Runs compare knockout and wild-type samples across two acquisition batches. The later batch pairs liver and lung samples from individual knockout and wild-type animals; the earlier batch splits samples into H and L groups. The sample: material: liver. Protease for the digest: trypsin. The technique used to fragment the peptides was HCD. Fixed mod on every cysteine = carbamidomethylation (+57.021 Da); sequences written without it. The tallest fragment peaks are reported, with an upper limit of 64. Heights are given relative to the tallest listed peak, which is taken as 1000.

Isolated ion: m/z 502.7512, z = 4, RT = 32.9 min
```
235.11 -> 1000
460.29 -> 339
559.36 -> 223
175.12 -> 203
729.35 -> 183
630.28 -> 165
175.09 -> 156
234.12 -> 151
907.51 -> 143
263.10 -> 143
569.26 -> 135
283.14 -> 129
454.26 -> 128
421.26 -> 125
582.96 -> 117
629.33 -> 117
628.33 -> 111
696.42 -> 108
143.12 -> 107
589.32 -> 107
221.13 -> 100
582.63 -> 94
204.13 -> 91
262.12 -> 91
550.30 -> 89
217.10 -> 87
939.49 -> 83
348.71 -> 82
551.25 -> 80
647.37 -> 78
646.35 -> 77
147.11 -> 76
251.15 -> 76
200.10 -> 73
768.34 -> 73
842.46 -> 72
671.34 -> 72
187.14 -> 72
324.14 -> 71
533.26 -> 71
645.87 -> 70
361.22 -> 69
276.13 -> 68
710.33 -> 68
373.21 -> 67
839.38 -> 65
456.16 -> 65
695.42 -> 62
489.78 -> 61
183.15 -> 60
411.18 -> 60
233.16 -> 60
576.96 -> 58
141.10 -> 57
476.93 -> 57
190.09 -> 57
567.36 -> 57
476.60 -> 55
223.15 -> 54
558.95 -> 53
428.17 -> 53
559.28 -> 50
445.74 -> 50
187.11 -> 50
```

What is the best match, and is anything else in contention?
{"DFASCHLAQAPNHVVVSR": "firm, 99%"}

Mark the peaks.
{"175.12": "y(1)", "187.11": "int(VS)", "200.10": "int(AQ)", "223.15": "int(HL-CO)", "235.11": "a(2)", "251.15": "int(HL)", "263.10": "b(2)", "348.71": "y(6)(2+)", "361.22": "y(3)", "411.18": "int(CHL)", "445.74": "y(8)-NH3(2+)", "454.26": "y(8)(2+)", "456.16": "int(ASCH)", "460.29": "y(4)", "476.60": "y(13)(3+)", "476.93": "y(13)(3+)+i", "489.78": "y(9)(2+)", "558.95": "y(15)(3+)", "559.36": "y(5)", "582.63": "y(16)(3+)", "589.32": "y(11)(2+)", "645.87": "y(12)(2+)", "696.42": "y(6)", "907.51": "y(8)"}

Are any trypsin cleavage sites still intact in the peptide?
It has none.

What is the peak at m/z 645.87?
m/z 645.87 is due to y(12)(2+), that is, the last 12 residues (LAQAPNHVVVSR), charge 2+.

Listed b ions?
b2.